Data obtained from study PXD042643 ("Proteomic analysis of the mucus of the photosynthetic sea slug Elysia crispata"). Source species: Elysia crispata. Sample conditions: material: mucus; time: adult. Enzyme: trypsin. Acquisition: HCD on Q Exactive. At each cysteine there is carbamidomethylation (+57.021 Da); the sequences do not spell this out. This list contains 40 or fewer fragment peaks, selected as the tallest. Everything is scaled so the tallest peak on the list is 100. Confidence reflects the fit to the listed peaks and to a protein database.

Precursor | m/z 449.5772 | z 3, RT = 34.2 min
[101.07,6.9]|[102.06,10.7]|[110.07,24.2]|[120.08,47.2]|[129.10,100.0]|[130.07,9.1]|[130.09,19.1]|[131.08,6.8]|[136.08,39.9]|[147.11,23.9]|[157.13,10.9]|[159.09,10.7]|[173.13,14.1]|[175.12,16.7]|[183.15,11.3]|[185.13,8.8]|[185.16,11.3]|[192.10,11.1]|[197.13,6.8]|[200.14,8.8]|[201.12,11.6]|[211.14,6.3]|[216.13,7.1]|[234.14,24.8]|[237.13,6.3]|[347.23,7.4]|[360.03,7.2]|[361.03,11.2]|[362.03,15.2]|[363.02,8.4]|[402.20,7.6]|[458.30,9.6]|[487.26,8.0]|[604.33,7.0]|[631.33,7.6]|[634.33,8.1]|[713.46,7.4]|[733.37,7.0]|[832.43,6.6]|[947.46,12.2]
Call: LSAKDVEEQISK
Assignment confidence: confident, 99%
Also possible: none
Modifications: none | Elemental formula: C57H99N15O22 | Monoisotopic mass: 1345.7089 Da | Precursor mass error: +0.6 ppm | Share of listed intensity explained: 45% | Bond coverage: 8 of 11 | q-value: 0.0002 | From protein: Small ribosomal subunit protein uS15 (RRG08_032602, A0AAE0XZN3) | Species: Elysia crispata | Measured neutral mass: 1345.710 Da
Fragment assignments: 101.07 is Q immonium; 102.06 is E immonium; 129.10 is y1-H2O; 130.09 is y1-NH3; 147.11 is y1; 173.13 is a2; 201.12 is b2; 216.13 is y2-H2O; 234.14 is y2; 347.23 is y3; 402.20 is int. SAKD; 604.33 is y5; 733.37 is y6; 832.43 is y7; 947.46 is y8